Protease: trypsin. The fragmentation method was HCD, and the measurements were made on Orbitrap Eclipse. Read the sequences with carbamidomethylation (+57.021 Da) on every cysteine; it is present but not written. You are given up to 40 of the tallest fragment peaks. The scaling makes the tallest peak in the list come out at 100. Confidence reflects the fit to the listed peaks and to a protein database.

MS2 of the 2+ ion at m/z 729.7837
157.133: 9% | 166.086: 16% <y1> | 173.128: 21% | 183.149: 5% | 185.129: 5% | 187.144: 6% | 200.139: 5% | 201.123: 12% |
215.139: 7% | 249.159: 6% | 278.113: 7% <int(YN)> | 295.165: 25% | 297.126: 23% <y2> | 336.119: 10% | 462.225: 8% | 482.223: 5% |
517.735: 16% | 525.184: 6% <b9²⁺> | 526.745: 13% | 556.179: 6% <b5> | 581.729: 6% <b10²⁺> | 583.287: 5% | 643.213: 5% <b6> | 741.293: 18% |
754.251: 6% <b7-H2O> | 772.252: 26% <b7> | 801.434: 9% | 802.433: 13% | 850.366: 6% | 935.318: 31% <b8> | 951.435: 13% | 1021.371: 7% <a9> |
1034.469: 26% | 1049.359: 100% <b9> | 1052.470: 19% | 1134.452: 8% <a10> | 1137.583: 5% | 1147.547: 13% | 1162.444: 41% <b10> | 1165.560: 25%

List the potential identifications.
DMHGDSEYNIMF 99%

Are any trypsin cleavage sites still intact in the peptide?
No missed sites.